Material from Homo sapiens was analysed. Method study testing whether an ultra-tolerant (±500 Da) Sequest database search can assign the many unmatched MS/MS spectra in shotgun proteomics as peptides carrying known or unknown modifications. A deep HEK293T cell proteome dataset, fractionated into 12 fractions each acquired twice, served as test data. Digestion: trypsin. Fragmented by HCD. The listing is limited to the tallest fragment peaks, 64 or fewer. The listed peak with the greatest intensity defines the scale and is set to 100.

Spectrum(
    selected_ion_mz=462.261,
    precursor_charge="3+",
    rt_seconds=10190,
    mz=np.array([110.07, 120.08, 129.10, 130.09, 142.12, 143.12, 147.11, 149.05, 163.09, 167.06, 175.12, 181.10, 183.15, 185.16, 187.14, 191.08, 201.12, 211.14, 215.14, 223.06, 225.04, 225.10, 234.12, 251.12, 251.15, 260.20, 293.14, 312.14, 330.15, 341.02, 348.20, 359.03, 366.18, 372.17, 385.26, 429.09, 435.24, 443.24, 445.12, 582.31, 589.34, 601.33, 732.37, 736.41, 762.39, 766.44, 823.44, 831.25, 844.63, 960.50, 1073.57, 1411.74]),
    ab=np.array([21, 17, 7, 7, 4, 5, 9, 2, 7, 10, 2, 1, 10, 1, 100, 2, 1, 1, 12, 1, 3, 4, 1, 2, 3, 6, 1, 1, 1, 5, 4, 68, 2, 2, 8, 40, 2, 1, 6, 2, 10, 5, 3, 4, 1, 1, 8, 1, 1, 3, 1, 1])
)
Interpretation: TLPLHSFPTMLK [99%]
Mods: none | Calculated monoisotopic mass: 1383.7584 Da | Share of listed intensity explained: 56% | Precursor neutral mass: 1383.761 Da
Assignments:
  147.11 y1+ +K
  260.20 y2+ +L
  589.34 y5+ +PTM
  736.41 y6+ +F
  823.44 y7+ +S
  960.50 y8+ +H
  1073.57 y9+ +L
  215.14 b2+ +TL
  129.10 y1-H2O+
  130.09 y1-NH3+
  187.14 a2+
  183.15 LP-CO internal
  211.14 LP internal
  225.10 HS internal
  251.15 LH internal
  312.14 PTM-H2O internal
  330.15 PTM internal
  348.20 PLH internal
  372.17 HSF internal
  435.24 PLHS internal
  443.24 PTML internal
  110.07 immonium H
  120.08 immonium F